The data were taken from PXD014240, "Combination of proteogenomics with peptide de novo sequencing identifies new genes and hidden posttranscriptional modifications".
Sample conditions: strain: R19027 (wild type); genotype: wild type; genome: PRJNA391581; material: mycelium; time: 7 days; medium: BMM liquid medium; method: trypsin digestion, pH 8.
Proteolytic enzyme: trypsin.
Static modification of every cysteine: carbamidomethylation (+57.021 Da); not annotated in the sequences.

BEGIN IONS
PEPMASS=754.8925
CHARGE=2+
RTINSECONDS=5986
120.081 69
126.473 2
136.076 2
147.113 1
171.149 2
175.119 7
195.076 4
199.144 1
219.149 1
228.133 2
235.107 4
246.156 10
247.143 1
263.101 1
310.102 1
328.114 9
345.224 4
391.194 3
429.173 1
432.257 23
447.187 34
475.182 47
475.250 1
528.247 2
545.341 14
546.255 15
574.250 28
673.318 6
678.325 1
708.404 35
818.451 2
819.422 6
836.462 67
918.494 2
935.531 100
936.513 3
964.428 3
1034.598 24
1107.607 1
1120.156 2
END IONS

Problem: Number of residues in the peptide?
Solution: It has 13 residues.

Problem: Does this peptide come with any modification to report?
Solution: Yes; cyclisation to pyroglutamate on the N-terminus.

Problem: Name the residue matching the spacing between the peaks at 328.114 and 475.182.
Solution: The residue mass of phenylalanine (F) is 147.068, which matches the gap of 147.068.

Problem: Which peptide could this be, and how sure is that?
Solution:
1) [Gln->pyro-Glu]-QTDFVVQYLSVAR [99%]

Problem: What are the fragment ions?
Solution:
y8: 935.531
imm(F): 120.081
y7: 836.462
b4: 475.182
y6: 708.404
a4: 447.187
b5: 574.250
y9: 1034.598
y4: 432.257
a5: 546.255
y5: 545.341
y2: 246.156
b3: 328.114
y1: 175.119
b6: 673.318
internal-DF-CO: 235.107
y3: 345.224
b2-H2O: 195.076
y7-H2O: 818.451
internal-VQ: 228.133
imm(Y): 136.076
internal-VV-CO: 171.149
b3-H2O: 310.102
internal-FV: 247.143
internal-VV: 199.144
internal-FV-CO: 219.149
internal-DF: 263.101

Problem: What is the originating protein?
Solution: ENTH domain-containing protein (SMACR_05777, A0A8S8ZIV0), residues 220 to 232.

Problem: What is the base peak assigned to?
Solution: m/z: 935.531 | Ion: y8 | Description: the last 8 residues (VQYLSVAR), charge 1+